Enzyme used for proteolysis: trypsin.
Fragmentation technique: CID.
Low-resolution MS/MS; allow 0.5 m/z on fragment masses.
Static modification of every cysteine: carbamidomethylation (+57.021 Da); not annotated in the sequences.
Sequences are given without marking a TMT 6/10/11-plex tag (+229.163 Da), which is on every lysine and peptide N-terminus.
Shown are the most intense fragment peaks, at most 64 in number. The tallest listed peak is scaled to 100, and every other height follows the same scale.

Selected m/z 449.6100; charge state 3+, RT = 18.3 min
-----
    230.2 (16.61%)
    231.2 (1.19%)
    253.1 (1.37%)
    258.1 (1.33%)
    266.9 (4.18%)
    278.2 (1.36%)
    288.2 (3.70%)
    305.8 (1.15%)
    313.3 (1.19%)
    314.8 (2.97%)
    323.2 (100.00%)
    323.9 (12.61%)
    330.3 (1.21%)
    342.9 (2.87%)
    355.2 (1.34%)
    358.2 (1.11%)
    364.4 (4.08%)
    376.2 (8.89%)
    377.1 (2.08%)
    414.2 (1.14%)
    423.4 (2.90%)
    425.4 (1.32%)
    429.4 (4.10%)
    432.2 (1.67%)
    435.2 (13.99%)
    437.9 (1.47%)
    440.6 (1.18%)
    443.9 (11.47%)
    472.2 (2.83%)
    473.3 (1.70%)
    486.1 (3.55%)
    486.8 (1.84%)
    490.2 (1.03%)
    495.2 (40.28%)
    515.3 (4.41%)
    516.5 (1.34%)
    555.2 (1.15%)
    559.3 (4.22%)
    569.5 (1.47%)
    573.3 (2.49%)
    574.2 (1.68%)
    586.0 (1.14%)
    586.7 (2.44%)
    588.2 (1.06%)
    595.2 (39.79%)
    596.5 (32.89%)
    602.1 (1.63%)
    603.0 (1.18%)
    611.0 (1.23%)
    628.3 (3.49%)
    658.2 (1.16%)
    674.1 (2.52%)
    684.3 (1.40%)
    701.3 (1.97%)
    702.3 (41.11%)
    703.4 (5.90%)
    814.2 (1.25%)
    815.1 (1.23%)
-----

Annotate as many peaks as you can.
376.2 -> y1, 323.2 -> y3²⁺, 495.2 -> y6²⁺, 472.2 -> b2, 573.3 -> b3, 702.3 -> b4, 515.3 -> y2-NH3, 429.4 -> y5-H2O²⁺, 342.9 -> b4-H2O²⁺, 443.9 -> precursor-H2O³⁺, 377.1 -> y1+i, 703.4 -> b4+i

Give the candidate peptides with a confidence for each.
QNTELRK, 99%

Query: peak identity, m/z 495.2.
m/z 495.2 represents y6²⁺, namely the last 6 residues (NTELRK), charge 2+.

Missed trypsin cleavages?
1 altogether: after R6.